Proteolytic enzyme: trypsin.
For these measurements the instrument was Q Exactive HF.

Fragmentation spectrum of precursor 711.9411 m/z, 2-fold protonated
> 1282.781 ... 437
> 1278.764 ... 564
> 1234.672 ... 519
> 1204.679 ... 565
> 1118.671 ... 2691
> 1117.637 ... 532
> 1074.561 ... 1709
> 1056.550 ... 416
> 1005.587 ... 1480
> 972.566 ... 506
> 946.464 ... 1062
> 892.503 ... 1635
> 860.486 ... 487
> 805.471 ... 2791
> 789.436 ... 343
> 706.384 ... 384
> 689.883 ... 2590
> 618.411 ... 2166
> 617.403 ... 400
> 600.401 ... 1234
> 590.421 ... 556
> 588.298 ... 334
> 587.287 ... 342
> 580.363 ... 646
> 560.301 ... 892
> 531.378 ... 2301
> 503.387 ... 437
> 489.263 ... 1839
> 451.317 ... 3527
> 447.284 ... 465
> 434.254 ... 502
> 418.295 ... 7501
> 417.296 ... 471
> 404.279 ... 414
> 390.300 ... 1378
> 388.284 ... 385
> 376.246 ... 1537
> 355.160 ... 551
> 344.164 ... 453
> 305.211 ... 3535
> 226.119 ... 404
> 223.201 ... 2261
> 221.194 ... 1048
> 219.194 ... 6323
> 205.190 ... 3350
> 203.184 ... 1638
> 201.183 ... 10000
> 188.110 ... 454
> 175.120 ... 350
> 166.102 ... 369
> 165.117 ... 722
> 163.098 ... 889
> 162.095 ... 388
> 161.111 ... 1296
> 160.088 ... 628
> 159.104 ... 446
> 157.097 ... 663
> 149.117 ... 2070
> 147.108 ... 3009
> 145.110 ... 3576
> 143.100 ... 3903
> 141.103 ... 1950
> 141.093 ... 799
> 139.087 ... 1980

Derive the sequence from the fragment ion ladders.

The precursor at m/z 711.9411 with charge 2+ has a neutral mass of 1421.868 Da.

From the C-terminus, the y series, with water plus one proton (19.018) as its origin:
y1 451.317: +432.299 = K(+304.21)
y2 580.363: +129.046 = E
y4 805.471: +225.108 = a gap consistent with P + Q
y5 892.503: +87.032 = S
y6 1005.587: +113.084 = L/I
What is left from the last y ion to MH+: 417.29 = L/I with the terminal +304.21

Here is the b series, read from the N-terminus and starting from a proton (1.007):
b1 418.295: +417.288 = L/I with the terminal +304.21
b2 531.378: +113.083 = L/I
b3 618.411: +87.033 = S
b ion 972.566: +354.155 = a gap (residues unknown)
Remainder from the last b ion to MH+ minus water: 432.30 = K(+304.21)

The steps fix [iTRAQ8plex]-LLS<225.108>EK[iTRAQ8plex], where a mass stands for residues that they leave open. Read L as L or I.

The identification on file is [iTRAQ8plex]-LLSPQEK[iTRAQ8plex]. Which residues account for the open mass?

PQ accounts for the 225.108 gap (calc. 225.111).
Peptide mass: 1421.870 Da (calculated).

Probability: 0.98
Fragment ions:
m/z 305.211: cleaved tag
m/z 355.160: int. PQE
m/z 390.300: a1+
m/z 418.295: b1+
m/z 451.317: y1+
m/z 503.387: a2+
m/z 531.378: b2+
m/z 580.363: y2+
m/z 590.421: a3+
m/z 600.401: b3-H2O+
m/z 618.411: b3+
m/z 805.471: y4+
m/z 892.503: y5+
m/z 972.566: b6+
m/z 1005.587: y6+